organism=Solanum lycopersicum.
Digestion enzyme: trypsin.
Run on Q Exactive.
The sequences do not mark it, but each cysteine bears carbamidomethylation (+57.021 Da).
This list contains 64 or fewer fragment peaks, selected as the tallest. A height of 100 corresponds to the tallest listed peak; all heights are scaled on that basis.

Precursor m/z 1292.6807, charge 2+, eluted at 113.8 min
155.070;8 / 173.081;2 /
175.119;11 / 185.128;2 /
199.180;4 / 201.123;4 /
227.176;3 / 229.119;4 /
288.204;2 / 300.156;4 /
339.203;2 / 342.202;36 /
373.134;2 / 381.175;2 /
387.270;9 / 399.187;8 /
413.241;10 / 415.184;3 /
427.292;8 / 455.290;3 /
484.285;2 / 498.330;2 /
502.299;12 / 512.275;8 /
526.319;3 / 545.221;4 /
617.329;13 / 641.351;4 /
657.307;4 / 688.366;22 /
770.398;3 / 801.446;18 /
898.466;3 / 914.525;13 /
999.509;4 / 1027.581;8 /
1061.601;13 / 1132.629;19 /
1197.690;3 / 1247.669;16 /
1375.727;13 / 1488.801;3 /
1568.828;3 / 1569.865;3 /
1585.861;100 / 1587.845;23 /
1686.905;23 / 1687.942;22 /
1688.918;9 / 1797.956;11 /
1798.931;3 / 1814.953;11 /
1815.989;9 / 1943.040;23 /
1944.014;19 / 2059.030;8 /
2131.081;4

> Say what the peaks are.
{"175.12": "y1 +R", "288.20": "y2 +L", "387.27": "y3 +V", "502.30": "y4 +D", "617.33": "y5 +D", "688.37": "y6 +A", "801.45": "y7 +L", "914.53": "y8 +L", "1061.60": "y9 +F", "1132.63": "y10 +A", "1247.67": "y11 +D", "1375.73": "y12 +Q", "1488.80": "y13 +L", "1585.86": "y14 +P", "1686.91": "y15 +T", "1814.95": "y16 +Q", "1944.01": "y17 +E", "2059.03": "y18 +D", "227.18": "b2 +LL", "342.20": "b3 +D", "455.29": "b4 +I", "526.32": "b5 +A", "641.35": "b6 +D", "770.40": "b7 +E", "898.47": "b8 +Q", "999.51": "b9 +T", "484.29": "y4-18", "1568.83": "y14-17", "1797.96": "y16-17", "199.18": "a2", "427.29": "a4", "498.33": "a5", "185.13": "int(IA)", "201.12": "int(LD-28)", "229.12": "int(LD)", "300.16": "int(DIA)", "339.20": "int(PLQ)", "373.13": "int(DEQ)", "413.24": "int(LDIA)", "415.18": "int(DIAD)"}

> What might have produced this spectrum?
LLDIADEQTPLQDAFLLADDVLR
Estimated probability: 99%

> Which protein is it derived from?
Plastid-dividing ring protein (FtsZ1, D3J5I7), residues 220 to 242 (other genes whose proteins hold it: 1).

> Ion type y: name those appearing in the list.
y1, y2, y3, y4, y5, y6, y7, y8, y9, y10, y11, y12, y13, y14, y15, y16, y17 and y18.

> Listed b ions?
b2, b3, b4, b5, b6, b7, b8 and b9.

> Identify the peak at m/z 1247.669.
At m/z 1247.669 the ion is y11, which denotes the last 11 residues (DAFLLADDVLR), charge 1+.